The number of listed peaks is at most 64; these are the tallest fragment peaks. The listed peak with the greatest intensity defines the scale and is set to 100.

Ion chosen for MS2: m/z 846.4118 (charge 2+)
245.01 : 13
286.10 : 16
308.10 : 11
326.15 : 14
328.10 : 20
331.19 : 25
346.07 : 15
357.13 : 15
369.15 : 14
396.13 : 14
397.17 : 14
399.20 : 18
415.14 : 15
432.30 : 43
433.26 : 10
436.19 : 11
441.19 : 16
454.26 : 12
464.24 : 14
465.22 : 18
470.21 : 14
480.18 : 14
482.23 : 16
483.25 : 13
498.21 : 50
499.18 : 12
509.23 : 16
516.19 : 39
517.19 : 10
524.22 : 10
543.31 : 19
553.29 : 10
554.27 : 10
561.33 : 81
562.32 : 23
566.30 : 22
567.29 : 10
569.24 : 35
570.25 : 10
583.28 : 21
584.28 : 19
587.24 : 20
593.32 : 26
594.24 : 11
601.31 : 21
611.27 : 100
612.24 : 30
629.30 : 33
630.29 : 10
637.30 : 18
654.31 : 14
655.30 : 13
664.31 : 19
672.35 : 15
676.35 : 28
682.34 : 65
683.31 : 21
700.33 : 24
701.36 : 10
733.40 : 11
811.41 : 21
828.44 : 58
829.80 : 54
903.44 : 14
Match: NLTEEMAGLD[+57.0215]ETIAK 60% or NLTEEM[+57.0215]AGLDETIAK 5%
Neutral mass: 1690.809 Da
Peak annotations for the first candidate: 331.19: y3+; 432.30: y4+; 433.26: y4+ iso1; 441.19: b4-NH3+; 543.31: y5-H2O+; 561.33: y5+; 562.32: y5+ iso1; 569.24: b5-H2O+; 587.24: b5+; 682.34: y12++; 700.33: b6-H2O+; 733.40: y6+; 903.44: y8+

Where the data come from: The sample is from Mus musculus. Experimental condition: strain: C57BL/6J; material: soleus muscle; treatment: hindlimb unloading. Digestion of the proteins employed trypsin. Instrument for these spectra: LTQ Orbitrap Elite. MS2 resolution: low (0.5 m/z tolerance).